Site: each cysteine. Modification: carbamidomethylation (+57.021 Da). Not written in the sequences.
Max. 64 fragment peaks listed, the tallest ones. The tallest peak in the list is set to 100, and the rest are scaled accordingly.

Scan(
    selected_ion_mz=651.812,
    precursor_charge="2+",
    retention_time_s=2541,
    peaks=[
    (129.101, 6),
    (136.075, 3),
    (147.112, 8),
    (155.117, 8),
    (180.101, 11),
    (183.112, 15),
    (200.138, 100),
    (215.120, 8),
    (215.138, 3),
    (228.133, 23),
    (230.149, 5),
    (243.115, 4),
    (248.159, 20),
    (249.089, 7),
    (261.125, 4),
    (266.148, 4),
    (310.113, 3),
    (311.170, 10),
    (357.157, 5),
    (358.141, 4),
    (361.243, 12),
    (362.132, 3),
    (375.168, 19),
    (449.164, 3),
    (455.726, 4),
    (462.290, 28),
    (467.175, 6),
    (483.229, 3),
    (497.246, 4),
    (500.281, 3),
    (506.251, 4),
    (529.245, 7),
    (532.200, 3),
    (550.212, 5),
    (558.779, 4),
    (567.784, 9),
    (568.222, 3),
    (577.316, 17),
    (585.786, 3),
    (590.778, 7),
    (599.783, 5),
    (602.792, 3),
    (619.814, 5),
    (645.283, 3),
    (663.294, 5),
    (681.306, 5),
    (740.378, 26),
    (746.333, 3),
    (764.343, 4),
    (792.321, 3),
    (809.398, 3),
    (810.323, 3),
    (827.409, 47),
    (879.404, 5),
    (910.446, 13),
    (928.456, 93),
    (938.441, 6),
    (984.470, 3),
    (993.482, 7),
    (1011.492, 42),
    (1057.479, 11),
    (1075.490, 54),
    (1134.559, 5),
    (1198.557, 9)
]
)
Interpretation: NLM[Oxidation]TSYDTLTK - 99%
Mods: oxidation on M3; Chemical formula: C55H91N13O21S; Calculated mass: 1301.6173 Da; Backbone bonds with an ion: 9 of 10; Stretches of unproven order: N1-L2
Ions assigned: 129.101: y1-H2O | 136.075: Y immonium | 147.112: y1 | 200.138: a2 | 215.138: internal TL | 228.133: b2 | 230.149: y2-H2O | 248.159: y2 | 249.089: internal M[Oxidation]T | 261.125: internal LM[Oxidation] | 311.170: b3-CH4SO | 357.157: b3-H2O | 358.141: b3-NH3 | 361.243: y3 | 375.168: b3 | 455.726: y8-H2O++ | 462.290: y4 | 467.175: internal TSYD | 529.245: y9-H2O++ | 577.316: y5 | 585.786: y10-H2O++ | 619.814: prec-CH4SO++ | 740.378: y6 | 809.398: y7-H2O | 827.409: y7 | 910.446: y8-H2O | 928.456: y8 | 1011.492: y9-CH4SO | 1057.479: y9-H2O | 1075.490: y9

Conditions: The proteins had been digested by trypsin. MS2 spectra: HCD, acquired on Orbitrap Fusion Lumos.